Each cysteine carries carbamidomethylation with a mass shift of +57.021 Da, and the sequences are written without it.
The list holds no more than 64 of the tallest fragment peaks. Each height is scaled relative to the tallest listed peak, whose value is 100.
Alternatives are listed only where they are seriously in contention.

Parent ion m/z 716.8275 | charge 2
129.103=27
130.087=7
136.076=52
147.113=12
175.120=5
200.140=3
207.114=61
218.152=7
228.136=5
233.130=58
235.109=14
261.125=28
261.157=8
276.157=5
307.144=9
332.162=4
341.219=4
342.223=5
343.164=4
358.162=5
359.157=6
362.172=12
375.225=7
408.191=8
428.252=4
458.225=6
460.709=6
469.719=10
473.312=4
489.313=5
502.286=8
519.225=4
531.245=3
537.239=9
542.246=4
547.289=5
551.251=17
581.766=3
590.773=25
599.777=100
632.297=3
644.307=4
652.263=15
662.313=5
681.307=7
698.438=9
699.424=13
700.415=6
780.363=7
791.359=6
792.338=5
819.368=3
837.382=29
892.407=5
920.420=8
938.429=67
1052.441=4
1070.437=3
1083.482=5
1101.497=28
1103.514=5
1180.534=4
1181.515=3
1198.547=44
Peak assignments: 147.113: y1; 307.144: y2; 408.191: y3; 537.239: y4; 652.263: y5; 780.363: y6; 837.382: y7; 938.429: y8; 469.719: y8(2+); 1101.497: y9; 551.251: y9(2+); 1198.547: y10; 599.777: y10(2+); 681.307: y11(2+); 235.109: b2; 332.162: b3; 129.103: y1-H2O; 130.087: y1-NH3; 519.225: y4-H2O; 819.368: y7-H2O; 920.420: y8-H2O; 460.709: y8-H2O(2+); 1083.482: y9-H2O; 542.246: y9-H2O(2+); 1180.534: y10-H2O; 1181.515: y10-NH3; 590.773: y10-H2O(2+); 207.114: a2; 233.130: internal YP-CO; 261.125: internal YP; 362.172: internal PYT; 547.289: internal PYTGK; 662.313: internal PYTGKD; 136.076: Imm-Y
Proposed peptide: AYPYTGKDETCK - 99%
PTMs: only the fixed ones
Elemental formula: C62H93N15O22S
Error: +4.5 ppm
Intensity explained: 81%
Bonds covered: 11 of 11
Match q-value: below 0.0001
Neutral mass: 1431.640 Da
Order not fixed by the main ion series: none

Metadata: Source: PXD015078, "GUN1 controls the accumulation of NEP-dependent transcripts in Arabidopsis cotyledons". The sample originates from Arabidopsis thaliana. The sample: strain: Col-0; genotype: wild type; material: seedlings (cotyledons); treatment: lincomycin; time: 6 days after sowing; extract: soluble protein fraction. Proteolysis: trypsin. Instrument used: Q Exactive.